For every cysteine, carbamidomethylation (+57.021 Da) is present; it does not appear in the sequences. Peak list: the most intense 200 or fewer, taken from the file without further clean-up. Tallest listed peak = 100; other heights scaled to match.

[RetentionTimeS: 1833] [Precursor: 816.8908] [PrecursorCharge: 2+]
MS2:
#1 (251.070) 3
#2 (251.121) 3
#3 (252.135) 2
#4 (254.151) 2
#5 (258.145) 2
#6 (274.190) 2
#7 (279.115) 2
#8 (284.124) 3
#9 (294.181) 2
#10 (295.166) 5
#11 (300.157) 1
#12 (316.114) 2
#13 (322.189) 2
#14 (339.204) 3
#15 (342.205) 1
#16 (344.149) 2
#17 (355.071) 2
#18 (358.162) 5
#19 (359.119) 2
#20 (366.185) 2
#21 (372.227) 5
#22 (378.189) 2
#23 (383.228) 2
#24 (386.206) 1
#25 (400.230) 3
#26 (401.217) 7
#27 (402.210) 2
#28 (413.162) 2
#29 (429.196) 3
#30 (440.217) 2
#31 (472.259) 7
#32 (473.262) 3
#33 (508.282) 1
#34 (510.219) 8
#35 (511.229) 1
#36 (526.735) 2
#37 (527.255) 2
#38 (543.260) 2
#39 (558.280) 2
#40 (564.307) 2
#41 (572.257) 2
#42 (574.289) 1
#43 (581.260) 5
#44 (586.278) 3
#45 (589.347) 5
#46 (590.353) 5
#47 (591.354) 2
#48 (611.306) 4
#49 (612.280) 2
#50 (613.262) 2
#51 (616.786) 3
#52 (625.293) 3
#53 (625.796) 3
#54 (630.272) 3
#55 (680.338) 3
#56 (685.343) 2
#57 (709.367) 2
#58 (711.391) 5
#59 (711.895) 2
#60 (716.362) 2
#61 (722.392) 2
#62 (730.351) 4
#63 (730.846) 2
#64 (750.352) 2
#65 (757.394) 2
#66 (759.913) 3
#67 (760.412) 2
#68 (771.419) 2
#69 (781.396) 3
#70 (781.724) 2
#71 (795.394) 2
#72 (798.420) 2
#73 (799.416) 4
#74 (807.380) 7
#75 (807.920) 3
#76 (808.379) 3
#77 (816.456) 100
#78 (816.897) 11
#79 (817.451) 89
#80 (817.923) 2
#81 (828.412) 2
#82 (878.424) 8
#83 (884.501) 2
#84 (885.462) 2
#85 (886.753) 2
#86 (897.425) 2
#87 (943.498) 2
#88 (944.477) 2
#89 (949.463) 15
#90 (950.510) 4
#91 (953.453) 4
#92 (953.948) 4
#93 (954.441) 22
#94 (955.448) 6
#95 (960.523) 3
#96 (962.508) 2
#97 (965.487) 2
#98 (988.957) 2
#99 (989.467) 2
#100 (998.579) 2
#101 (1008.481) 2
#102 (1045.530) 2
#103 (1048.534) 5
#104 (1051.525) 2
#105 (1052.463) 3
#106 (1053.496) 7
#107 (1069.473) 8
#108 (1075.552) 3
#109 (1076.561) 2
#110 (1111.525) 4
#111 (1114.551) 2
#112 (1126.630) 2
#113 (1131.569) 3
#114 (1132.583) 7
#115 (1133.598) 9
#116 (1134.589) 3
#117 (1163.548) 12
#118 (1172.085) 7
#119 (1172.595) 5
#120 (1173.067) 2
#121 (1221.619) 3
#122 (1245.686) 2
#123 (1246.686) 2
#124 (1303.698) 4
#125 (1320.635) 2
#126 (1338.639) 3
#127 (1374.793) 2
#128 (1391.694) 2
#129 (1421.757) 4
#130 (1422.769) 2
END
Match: ALDENSPDINPTALY, toss-up
Neutral mass: 1631.767 Da
Explained peaks:
m/z 295.166: y2+
m/z 300.157: b3+
m/z 429.196: b4+
m/z 564.307: y5+
m/z 630.272: b6+
m/z 816.897: prec++
m/z 1052.463: b10-NH3+
m/z 1069.473: b10+
m/z 1338.639: b13+

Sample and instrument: Organism: Myxococcus xanthus DK 1622. Recorded for this sample: strain: DK1622 background; material: cells. The enzyme used for digestion was trypsin. Spectra were acquired by HCD fragmentation; the instrument was Orbitrap Exploris 480.